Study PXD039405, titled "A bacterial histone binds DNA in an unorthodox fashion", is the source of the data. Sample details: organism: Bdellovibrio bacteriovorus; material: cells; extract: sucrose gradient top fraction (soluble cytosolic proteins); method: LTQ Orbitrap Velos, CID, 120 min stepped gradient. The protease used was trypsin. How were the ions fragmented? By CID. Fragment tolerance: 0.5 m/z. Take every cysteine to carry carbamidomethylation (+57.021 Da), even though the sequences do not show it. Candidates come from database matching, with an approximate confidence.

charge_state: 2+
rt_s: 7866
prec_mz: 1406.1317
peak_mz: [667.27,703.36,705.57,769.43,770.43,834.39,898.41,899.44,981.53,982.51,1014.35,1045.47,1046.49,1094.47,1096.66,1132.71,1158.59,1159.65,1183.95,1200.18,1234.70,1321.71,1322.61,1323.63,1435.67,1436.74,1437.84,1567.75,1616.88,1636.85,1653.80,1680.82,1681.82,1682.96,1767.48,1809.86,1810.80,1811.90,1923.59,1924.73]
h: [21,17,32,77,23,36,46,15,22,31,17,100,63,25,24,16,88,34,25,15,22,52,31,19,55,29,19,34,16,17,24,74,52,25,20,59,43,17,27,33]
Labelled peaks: y8 1045.47; y9 1158.59; y6 769.43; y13 1680.82; y8 isotope 1046.49; y14 1809.86; y11 1435.67; y10 1321.71; y13 isotope 1681.82; y7 898.41; y14 isotope 1810.80; y9 isotope 1159.65; y10 isotope 1322.61; y11 isotope 1436.74; y20^2 1183.95; b15 1653.80; y18^2 1096.66; y6 isotope 770.43; b15-NH3 1636.85; b7-H2O 703.36; y7 isotope 899.44
Ranked matches:
* TGWTSSTPALENMNYLFEGM[+15.9949]FENR: 0.90
PTMs: oxidation on M20; Molecular formula: C123H179N31O41S2; Monoisotopic mass: 2810.2316 Da; Matched intensity: 68%; Bond coverage: 10 of 23; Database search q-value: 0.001